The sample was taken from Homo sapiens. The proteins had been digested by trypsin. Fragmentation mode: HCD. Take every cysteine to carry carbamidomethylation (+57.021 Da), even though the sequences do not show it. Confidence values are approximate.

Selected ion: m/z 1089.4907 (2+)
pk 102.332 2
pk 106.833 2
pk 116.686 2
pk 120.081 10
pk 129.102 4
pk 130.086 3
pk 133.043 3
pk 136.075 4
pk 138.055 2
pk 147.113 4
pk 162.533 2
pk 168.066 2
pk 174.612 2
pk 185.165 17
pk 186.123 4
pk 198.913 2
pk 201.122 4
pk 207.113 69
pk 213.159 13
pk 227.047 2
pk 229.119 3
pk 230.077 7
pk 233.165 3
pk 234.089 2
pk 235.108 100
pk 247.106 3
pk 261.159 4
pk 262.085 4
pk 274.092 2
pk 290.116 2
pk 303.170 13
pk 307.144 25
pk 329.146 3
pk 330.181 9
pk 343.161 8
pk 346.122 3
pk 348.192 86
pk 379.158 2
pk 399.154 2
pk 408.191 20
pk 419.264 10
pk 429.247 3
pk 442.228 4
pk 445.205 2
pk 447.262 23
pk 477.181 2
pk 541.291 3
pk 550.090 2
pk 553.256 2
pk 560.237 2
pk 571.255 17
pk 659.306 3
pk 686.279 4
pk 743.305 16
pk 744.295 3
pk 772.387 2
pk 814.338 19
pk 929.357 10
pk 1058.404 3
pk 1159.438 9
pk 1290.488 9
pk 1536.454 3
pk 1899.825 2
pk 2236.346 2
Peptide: SFLVIDNVMTEDAGDYTCK (0.99)
Theoretical neutral mass: 2176.9657 Da
Intensity explained: 87%
From protein: Interleukin-1 receptor-like 1 (IL1RL1, Q01638)
Position in protein: 164-182
Residues the ladder does not order: S1-F2, I5-V8, M9-T10
Ions assigned:
147.11,y1 +K
307.14,y2 +C
408.19,y3 +T
571.26,y4 +Y
686.28,y5 +D
743.31,y6 +G
814.34,y7 +A
929.36,y8 +D
1058.40,y9 +E
1290.49,y11 +MT
235.11,b2 +SF
348.19,b3 +L
447.26,b4 +V
129.10,y1-H2O
130.09,y1-NH3
290.12,y2-NH3
330.18,b3-H2O
429.25,b4-H2O
772.39,b7-NH3
207.11,a2
419.26,a4
185.17,int LV-CO
201.12,int ID-CO
213.16,int LV
229.12,int ID
230.08,int DN
233.17,int FL-CO
234.09,int TC-CO
261.16,int FL
262.09,int TC
329.15,int DNV
343.16,int IDN
346.12,int TED
442.23,int VIDN
120.08,Imm-F
133.04,Imm-C(cam)
136.08,Imm-Y